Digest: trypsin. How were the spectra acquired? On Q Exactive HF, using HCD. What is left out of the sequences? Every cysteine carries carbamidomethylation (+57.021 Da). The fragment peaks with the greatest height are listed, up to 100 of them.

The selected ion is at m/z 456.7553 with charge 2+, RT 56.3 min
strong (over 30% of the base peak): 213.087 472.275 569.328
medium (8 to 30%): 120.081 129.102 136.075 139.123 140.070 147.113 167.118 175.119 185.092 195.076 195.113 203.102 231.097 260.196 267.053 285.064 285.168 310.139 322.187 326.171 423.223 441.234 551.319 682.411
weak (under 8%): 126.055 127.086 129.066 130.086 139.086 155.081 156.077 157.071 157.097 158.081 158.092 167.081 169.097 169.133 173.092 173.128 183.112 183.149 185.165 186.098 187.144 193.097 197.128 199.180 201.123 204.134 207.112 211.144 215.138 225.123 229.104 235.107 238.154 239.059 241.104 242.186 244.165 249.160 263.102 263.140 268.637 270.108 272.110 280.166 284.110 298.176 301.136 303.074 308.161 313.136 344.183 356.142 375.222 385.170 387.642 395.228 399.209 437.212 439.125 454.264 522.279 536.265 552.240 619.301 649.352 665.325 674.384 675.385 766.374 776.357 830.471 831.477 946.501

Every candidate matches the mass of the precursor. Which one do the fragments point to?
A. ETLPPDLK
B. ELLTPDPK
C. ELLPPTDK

A: ETLPPDLK. b and y ions matched in the spectrum: 10 for A, 2 for B and 1 for C.

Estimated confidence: confident, 99%
Peaks accounted for:
ion	m/z
y1-H2O+	129.102
y1-NH3+	130.086
y1+	147.113
internal PP-CO	167.118
internal LP-CO	183.149
internal TL-CO	187.144
internal PP	195.113
internal TL-H2O	197.128
a2+	203.102
internal LP	211.144
b2-H2O+	213.087
internal TL	215.138
b2+	231.097
y2-H2O+	242.186
y2+	260.196
y5++	285.168
internal PPD	310.139
b3-H2O+	326.171
b3+	344.183
y3+	375.222
b4-H2O+	423.223
b4+	441.234
y4-H2O+	454.264
y4+	472.275
y5-H2O+	551.319
y5+	569.328
y6+	682.411